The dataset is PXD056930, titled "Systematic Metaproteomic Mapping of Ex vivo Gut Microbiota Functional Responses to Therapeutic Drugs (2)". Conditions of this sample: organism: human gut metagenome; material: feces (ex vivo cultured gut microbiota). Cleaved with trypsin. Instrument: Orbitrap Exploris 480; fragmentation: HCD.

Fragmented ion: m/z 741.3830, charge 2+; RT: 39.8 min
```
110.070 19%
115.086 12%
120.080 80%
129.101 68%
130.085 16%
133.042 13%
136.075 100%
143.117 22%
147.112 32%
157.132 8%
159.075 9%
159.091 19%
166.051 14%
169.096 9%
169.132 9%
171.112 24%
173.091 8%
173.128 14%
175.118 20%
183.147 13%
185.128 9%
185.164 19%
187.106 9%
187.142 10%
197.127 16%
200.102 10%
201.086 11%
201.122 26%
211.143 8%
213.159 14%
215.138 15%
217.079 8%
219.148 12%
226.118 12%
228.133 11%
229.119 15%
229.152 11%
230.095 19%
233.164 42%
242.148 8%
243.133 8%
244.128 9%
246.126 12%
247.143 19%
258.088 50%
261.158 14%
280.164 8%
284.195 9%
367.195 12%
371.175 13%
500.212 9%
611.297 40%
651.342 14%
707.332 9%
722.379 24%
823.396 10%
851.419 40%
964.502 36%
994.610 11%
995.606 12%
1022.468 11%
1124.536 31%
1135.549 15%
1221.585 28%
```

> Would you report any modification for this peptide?
Yes - carbamidomethylation on C4.

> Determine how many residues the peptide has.
Length: 13 residues.

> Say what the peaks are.
ion	m/z
imm. F	120.08
y1-H2O	129.10
y1-NH3	130.09
imm. C(cam)	133.04
imm. Y	136.08
int(IG-CO)	143.12
y1	147.11
int(IG)	171.11
int(EA-CO)	173.09
int(EA)	201.09
int(IE-CO)	215.14
int(NI)	228.13
int(PC(cam)-CO)	230.10
a2	233.16
int(IE)	243.13
int(PC(cam))	258.09
b2	261.16
y3	367.20
int(PC(cam)I)	371.18
int(PC(cam)IE)	500.21
y11 2+	611.30
y6	651.34
y7	722.38
y8	851.42
y9	964.50
y10	1124.54
y11	1221.59

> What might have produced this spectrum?
* IFPC(cam)IEAGNIGYK (0.90)

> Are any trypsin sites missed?
The peptide contains none.

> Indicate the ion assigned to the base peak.
The signal at m/z 136.075 corresponds to imm. Y, namely the immonium ion of tyrosine.

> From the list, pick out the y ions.
y1, y3, y6, y7, y8, y9, y10 and y11.